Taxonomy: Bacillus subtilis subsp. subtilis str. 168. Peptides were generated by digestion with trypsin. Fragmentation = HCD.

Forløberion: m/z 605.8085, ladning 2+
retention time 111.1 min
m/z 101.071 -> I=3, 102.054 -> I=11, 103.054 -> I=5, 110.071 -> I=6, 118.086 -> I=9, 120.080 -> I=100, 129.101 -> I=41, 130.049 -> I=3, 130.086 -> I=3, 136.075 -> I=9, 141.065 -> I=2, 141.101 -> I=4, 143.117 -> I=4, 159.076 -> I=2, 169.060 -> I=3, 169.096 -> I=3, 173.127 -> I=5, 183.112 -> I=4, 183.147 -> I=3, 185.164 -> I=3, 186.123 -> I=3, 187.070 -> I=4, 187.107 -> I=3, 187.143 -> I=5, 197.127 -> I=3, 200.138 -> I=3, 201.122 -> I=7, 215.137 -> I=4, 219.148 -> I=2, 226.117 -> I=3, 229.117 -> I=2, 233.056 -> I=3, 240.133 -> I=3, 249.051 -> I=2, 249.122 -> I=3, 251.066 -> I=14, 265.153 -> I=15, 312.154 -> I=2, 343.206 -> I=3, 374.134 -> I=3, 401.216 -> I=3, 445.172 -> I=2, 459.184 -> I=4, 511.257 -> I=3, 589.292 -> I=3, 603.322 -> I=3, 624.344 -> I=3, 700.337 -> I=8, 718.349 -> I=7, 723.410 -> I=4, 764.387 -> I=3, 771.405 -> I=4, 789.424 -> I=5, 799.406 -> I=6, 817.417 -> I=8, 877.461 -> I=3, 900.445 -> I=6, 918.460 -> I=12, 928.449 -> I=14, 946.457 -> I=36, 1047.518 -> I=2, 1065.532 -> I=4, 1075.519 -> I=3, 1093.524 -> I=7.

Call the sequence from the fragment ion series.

For precursor m/z 605.8085 and charge 2+: neutral mass 1209.602 Da.

y series (read from the C-terminus; start 19.018, water plus a proton):
y1 118.086: +99.068 = V
y2 265.153: +147.067 = F
y(n) 764.387: +499.234 = an open gap
Final y -> MH+: 446.22 = an open gap

The b series is read from the N-terminus and starts from a proton (1.007):
b(n) 187.070: +186.063 = a gap consistent with W, or A + D, or E + G
b(n) 603.322: +416.252 = an open gap
b(n) 718.349: +115.027 = D
b(n) 817.417: +99.068 = V
b(n) 946.457: +129.040 = E
b(n) 1093.524: +147.067 = F
Spacing between the final b ion and MH+ minus water: 99.08 = V

Joining the ladders at b 187.070 and y 764.387: 260.16 = a gap consistent with F + L/I
Joining the ladders at b 603.322 and y 764.387: 156.09 = R

Combined: (186.063 Da)(260.16 Da)RDVEFV. These steps give only the mass of each gap.

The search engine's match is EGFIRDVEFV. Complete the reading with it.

- EG: calculated 186.064, observed 186.063
- FI: calculated 260.152, observed 260.16
The peptide's calculated mass is 1209.603 Da.

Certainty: almost certain, 99%
Labelled peaks: 102.054 [a1], 118.086 [y1], 120.080 [Imm-F], 159.076 [a2], 169.060 [b2-H2O], 187.070 [b2], 201.122 [int(VE-CO)], 229.117 [int(VE)], 265.153 [y2], 603.322 [b5], 700.337 [b6-H2O], 718.349 [b6], 764.387 [y6], 789.424 [a7], 799.406 [b7-H2O], 817.417 [b7], 918.460 [a8], 928.449 [b8-H2O], 946.457 [b8], 1065.532 [a9], 1075.519 [b9-H2O], 1093.524 [b9]